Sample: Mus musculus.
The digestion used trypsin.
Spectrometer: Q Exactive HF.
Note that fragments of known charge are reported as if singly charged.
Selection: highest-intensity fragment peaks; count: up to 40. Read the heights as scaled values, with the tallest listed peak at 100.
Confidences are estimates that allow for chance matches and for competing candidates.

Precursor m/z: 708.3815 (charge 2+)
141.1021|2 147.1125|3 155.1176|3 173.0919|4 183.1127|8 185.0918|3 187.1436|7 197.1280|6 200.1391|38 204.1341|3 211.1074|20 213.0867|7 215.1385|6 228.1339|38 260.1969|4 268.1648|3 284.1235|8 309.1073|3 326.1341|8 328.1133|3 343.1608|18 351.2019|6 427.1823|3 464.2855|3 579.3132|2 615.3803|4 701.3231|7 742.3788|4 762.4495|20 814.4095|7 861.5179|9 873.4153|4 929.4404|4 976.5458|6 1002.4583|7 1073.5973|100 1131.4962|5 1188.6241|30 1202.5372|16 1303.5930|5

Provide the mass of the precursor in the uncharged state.
The neutral mass is 1414.748 Da, from (m/z − 1.00728) × 2.

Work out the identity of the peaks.
y1 +K at 147.11, y2 +I at 260.20, y5 +NQI at 615.38, y6 +F at 762.45, y7 +V at 861.52, y8 +D at 976.55, y9 +P at 1073.60, y10 +D at 1188.62, b2 +NL at 228.13, b3 +D at 343.16, b2-NH3 at 211.11, b3-NH3 at 326.13, a2 at 200.14, internal-DP-CO at 185.09, internal-DP at 213.09, internal-DPD at 328.11, internal-DPDV at 427.18, internal-PDVFNQ at 701.32

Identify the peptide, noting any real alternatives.
#1 NLDPDVFNQIIK, very high

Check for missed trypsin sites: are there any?
No missed sites.

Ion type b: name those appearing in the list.
b2 and b3.

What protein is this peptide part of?
RNA polymerase II-associated protein 3 (Rpap3, Q9D706), residues 580 to 591.